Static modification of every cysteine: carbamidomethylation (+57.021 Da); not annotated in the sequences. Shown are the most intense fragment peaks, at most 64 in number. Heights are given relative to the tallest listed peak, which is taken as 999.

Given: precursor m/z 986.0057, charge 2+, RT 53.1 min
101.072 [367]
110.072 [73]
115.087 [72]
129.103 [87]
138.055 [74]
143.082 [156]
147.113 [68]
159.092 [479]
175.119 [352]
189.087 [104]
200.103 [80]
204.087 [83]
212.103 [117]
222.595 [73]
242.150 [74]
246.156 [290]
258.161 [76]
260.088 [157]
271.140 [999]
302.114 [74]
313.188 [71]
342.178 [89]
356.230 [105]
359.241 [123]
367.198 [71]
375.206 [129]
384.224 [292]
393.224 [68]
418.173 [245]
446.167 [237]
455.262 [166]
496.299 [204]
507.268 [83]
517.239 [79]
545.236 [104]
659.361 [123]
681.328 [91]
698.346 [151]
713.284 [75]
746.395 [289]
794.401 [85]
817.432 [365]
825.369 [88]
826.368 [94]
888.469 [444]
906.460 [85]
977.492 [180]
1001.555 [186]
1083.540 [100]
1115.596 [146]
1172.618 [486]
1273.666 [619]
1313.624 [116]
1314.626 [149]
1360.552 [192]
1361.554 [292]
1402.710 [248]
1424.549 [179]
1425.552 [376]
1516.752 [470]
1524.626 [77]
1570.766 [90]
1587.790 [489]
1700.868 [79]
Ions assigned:
  175.119 y1
  246.156 y2
  359.241 y3
  496.299 y4
  659.361 y5
  746.395 y6
  817.432 y7
  888.469 y8
  1001.555 y9
  1115.596 y10
  1172.618 y11
  1273.666 y12
  1402.710 y13
  1516.752 y14
  1587.790 y15
  794.401 y15++
  1700.868 y16
  143.082 b2
  271.140 b3
  384.224 b4
  455.262 b5
  698.346 b7
  1083.540 b11
  1570.766 y15-NH3
  906.460 y17-NH3++
  367.198 b4-NH3
  115.087 a2
  356.230 a4
  977.492 p-NH3++
  200.103 internal AQ
  242.150 internal QI
  313.188 internal AQI
  101.072 imm Q
  110.072 imm H
Proposed sequence: AAQIANETGNLAASYHLAR [near certain, 99%]
Precursor mass error: -0.1 ppm | Bonds covered: 17 of 18 | Protein: Intraflagellar transport protein 140 homolog (IFT140, Q96RY7) | Observed mass: 1969.997 Da | Order taken from the database: none

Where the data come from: Sample from Homo sapiens. The sample: material: kidney tissue; method: LC-MS/MS, Q Exactive HF. For digestion, trypsin was used. Fragmentation mode: HCD.